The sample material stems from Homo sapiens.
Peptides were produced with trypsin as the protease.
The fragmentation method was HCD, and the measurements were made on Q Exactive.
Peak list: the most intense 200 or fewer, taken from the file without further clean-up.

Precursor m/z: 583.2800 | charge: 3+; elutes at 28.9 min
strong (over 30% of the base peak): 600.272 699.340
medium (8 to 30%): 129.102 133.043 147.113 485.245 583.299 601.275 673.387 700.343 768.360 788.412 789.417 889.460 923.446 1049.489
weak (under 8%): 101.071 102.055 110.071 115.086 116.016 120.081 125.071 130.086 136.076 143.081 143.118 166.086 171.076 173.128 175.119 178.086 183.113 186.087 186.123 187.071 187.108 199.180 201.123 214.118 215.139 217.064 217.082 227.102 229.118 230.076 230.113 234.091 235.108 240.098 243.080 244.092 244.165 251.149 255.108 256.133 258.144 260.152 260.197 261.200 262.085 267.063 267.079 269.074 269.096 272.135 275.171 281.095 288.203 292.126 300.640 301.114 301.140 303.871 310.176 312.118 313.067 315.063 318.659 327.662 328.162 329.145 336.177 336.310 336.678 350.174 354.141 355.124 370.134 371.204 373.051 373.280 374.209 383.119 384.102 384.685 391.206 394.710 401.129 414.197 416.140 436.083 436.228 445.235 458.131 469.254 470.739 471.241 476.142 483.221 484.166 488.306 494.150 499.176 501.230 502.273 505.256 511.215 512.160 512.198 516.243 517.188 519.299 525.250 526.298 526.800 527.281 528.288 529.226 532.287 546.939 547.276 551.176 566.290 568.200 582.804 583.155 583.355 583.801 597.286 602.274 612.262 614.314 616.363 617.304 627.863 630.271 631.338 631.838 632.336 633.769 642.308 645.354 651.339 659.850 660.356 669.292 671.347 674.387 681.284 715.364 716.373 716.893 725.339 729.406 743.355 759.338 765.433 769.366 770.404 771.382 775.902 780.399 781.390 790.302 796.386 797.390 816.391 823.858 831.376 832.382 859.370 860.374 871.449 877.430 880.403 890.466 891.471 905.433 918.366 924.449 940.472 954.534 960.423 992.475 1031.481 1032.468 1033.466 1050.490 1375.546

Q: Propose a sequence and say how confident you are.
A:
#1 DRVNDVC[+57.0215]TN[+0.9840]GQDLIK | 0.99

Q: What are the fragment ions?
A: b5 (600.272), b6 (699.340), y7 (788.412), y8 (889.460), imm. C(cam) (133.043), b5 M+1 (601.275), y1 (147.113), y6 (673.387), y1-18 (129.102), b6 M+1 (700.343), y9 (1049.489), b4 (485.245), y7 M+1 (789.417), b5^2 (300.640), b7 (859.370), y8 M+1 (890.466), y1-17 (130.086), y9 M+1 (1050.490), b2-17 (255.108), y2 (260.197), y3 (373.280), b9-18^2 (529.226), y8-18 (871.449), int N[+0.9840]GQD (416.140), imm. Q (101.071), y9-17 (1032.468), y6 M+1 (674.387), b2 (272.135), a7 (831.376), y4 (488.306), int N[+0.9840]GQ (301.114), y7-17 (771.382), y8^2 (445.235), int DL-28 (201.123), int C[+57.0215]T-28 (234.091), b5 M+2 (602.274), b6^2 (350.174), b7 M+1 (860.374), int VN-28 (186.123), int VN (214.118), int DL (229.118), int VND (329.145), int GQ (186.087), b5-17^2 (292.126), y5 (616.363), int QD (244.092), int C[+57.0215]T (262.085), y9-18 (1031.481), b3 (371.204), a6 (671.347), y7-18 (770.404), y9^2 (525.250), y8 M+2 (891.471), y9-18^2 (516.243), a7 M+1 (832.382), b8 (960.423), y9-17 M+1 (1033.466), int ND (230.076), b12 (1375.546), b5^2 M+1 (301.140), int GQDL (414.197), int TN[+0.9840] (217.082), y7^2 (394.710), y8-18^2 (436.228), y2 M+1 (261.200)

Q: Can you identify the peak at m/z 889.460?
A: The annotation at m/z 889.460 is y8, which stands for the last 8 residues (TNGQDLIK), charge 1+.

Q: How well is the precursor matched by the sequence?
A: Calculated m/z 583.2808 implies an error of -1.4 ppm.

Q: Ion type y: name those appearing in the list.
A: y1, y2, y3, y4, y5, y6, y7, y8 and y9.

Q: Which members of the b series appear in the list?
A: b2, b3, b4, b5, b6, b7, b8 and b12.